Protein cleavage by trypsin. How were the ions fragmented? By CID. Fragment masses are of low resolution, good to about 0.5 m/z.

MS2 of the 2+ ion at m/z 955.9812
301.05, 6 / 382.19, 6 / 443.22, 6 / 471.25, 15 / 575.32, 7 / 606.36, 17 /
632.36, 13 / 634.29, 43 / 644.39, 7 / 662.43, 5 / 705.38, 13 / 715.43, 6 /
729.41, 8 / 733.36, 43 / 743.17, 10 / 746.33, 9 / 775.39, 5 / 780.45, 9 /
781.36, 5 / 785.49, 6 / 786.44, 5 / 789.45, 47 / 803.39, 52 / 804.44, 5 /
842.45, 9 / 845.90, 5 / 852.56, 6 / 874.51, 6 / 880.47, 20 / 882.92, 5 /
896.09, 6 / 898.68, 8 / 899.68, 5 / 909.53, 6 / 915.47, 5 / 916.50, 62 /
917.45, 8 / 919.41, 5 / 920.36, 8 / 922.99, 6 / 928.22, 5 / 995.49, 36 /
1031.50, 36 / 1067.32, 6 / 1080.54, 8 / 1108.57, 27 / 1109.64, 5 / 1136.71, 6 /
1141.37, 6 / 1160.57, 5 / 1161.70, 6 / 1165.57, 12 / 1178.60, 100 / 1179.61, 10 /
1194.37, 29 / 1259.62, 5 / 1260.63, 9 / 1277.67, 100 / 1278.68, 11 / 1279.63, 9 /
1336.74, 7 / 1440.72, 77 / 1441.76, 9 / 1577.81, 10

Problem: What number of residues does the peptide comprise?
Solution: Peptide length = 17 residues.

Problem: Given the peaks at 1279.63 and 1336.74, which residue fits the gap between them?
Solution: The gap amounts to 57.11; the matching residue is glycine (G) at residue mass 57.02.

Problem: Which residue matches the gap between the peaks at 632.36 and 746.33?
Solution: Observed 113.97, residue mass 114.04, matched to asparagine (N).

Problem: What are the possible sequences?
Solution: GYIHYVFDLGNGPSLMK
ID confidence: 0.99

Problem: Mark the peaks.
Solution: 1277.67 y12, 1178.60 y11, 1440.72 y13, 916.50 y9, 803.39 y8, 789.45 y14 2+, 634.29 b5, 733.36 b6, 1031.50 y10, 995.49 b8, 1108.57 b9, 880.47 b7, 606.36 a5, 471.25 b4, 632.36 y6, 705.38 a6, 1165.57 b10, 1278.68 y12 13C, 1179.61 y11 13C, 1577.81 y14, 1279.63 b11, 780.45 y14-H2O 2+, 1260.63 y12-NH3, 746.33 y7, 1441.76 y13 13C, 729.41 y7-NH3, 1080.54 a9, 917.45 y9 13C, 575.32 y5, 1336.74 b12, 852.56 a7, 1161.70 y11-NH3, 715.43 b6-H2O, 443.22 a4, 785.49 y8-H2O, 882.92 b16 2+, 845.90 y15 2+, 1109.64 b9 13C, 804.44 y8 13C, 1160.57 y11-H2O, 1259.62 y12-H2O

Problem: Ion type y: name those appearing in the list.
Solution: y5, y6, y7, y8, y9, y10, y11, y12, y13, y14 and y15.